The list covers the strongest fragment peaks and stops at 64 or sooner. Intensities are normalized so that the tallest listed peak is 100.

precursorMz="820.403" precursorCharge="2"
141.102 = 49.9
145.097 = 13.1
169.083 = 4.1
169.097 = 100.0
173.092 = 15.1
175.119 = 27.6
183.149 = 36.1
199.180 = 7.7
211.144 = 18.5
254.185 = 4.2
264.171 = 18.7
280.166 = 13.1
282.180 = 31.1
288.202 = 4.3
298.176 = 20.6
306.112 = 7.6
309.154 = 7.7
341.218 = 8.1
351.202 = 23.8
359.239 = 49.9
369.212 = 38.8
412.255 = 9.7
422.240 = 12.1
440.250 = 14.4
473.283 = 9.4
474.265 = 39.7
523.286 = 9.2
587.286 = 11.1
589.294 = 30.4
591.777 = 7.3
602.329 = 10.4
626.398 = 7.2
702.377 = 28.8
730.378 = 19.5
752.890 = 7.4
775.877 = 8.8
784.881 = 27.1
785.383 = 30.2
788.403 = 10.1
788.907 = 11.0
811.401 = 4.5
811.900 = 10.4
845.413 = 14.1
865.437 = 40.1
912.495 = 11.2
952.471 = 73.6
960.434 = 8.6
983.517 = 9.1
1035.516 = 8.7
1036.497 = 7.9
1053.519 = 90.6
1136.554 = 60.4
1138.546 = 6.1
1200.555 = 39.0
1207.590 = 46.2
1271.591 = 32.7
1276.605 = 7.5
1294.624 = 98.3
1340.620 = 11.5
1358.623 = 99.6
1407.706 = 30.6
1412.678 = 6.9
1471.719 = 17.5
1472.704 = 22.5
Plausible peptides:
1. APISAM(+15.99)TSYIDDALR (confidence 0.99)
Mods: oxidation on M6
Chemical formula: C70H114N18O25S
Explained intensity: 87%
Backbone bonds with an ion: 14 of 14
Peak assignments: 175.119 y1 +R | 288.202 y2 +L | 359.239 y3 +A | 474.265 y4 +D | 589.294 y5 +D | 702.377 y6 +I | 865.437 y7 +Y | 952.471 y8 +S | 1053.519 y9 +T | 1200.555 y10 +M(+15.99) | 1271.591 y11 +A | 1358.623 y12 +S | 1471.719 y13 +I | 784.881 y14^2 +P | 169.097 b2 +AP | 282.180 b3 +I | 369.212 b4 +S | 440.250 b5 +A | 587.286 b6 +M(+15.99) | 1035.516 y9-H2O | 1036.497 y9-NH3 | 1136.554 y10-CH4SO | 591.777 y10-H2O^2 | 1207.590 y11-CH4SO | 1294.624 y12-CH4SO | 1340.620 y12-H2O | 1407.706 y13-CH4SO | 775.877 y14-H2O^2 | 264.171 b3-H2O | 351.202 b4-H2O | 422.240 b5-H2O | 523.286 b6-CH4SO | 141.102 a2 | 254.185 a3 | 341.218 a4 | 412.255 a5 | 788.403 precursor-CH4SO^2 | 811.401 precursor-H2O^2 | 183.149 int. PI-CO | 211.144 int. PI | 280.166 int. PIS-H2O | 298.176 int. PIS | 306.112 int. SAM(+15.99) | 785.383 y14^2 isotope | 788.907 precursor-CH4SO^2 isotope

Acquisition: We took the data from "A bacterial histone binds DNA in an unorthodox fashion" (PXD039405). Sample conditions: organism: Bdellovibrio bacteriovorus; material: cells; extract: whole cell extract; method: Q Exactive, HCD, 120 min gradient. Protease: trypsin. The fragmentation method was HCD.